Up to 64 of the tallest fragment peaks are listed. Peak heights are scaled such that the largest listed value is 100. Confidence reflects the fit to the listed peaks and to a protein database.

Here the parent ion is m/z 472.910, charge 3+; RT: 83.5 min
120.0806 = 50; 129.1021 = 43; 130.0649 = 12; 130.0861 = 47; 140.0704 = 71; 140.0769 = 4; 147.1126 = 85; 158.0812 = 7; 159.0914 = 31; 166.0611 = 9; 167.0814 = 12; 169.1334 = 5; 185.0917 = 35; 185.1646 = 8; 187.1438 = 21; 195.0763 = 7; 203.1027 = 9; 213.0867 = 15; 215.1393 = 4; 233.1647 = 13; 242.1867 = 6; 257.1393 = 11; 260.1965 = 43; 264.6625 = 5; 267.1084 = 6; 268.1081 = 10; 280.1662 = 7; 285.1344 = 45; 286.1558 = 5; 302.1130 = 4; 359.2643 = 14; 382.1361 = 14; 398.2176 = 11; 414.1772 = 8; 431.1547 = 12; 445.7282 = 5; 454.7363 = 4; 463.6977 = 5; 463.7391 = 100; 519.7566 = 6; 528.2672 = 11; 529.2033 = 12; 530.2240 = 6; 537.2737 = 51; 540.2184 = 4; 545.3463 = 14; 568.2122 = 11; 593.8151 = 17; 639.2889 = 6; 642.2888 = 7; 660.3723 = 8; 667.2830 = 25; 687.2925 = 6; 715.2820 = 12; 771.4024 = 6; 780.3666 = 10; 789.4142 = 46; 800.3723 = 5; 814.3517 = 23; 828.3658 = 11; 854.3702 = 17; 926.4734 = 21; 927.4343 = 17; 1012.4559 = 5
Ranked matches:
1. ETLFHEDWVIK, probability 99%
Calculated mass: 1415.7085 Da
Cleavages seen: 9 of 10
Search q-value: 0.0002
Protein match: Transportin-1 (LOC113502019, A0A7E5WFI9)
Residues: 416-426
Protein's organism: Trichoplusia ni
Precursor neutral mass: 1415.708 Da
Residues the ladder does not order: E1-T2
Fragment ions: 463.7391 y7++ | 147.1126 y1 | 537.2737 y8++ | 120.0806 immonium F | 130.0861 y1-NH3 | 789.4142 y6 | 285.1344 internal FH | 129.1021 y1-H2O | 260.1965 y2 | 159.0914 immonium W | 187.1438 internal TL-CO | 926.4734 y7 | 593.8151 y9++ | 854.3702 b7-H2O | 213.0867 b2-H2O | 382.1361 internal HED | 359.2643 y3 | 545.3463 y4 | 431.1547 internal EDW | 529.2033 internal FHED | 398.2176 internal LFH | 257.1393 internal FH-CO | 568.2122 internal HEDW | 528.2672 y8-H2O++ | 203.1027 a2 | 414.1772 internal FHE | 660.3723 y5 | 771.4024 y6-H2O | 530.2240 internal EDWV | 267.1084 internal HE | 242.1867 y2-H2O | 286.1558 internal WV | 264.6625 y4-NH3++ | 215.1393 internal TL | 302.1130 internal DW | 454.7363 y7-H2O++

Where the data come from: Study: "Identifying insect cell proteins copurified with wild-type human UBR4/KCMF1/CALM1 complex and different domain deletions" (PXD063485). The sample under study is from Trichoplusia ni. Conditions of this sample: strain: High Five cells; material: purified recombinant human UBR4/KCMF1/CALM1 complex with copurified insect proteins; extract: HisTrap affinity and size-exclusion purification. The peptides come from proteins digested with trypsin. These are HCD spectra acquired on Orbitrap Exploris 480.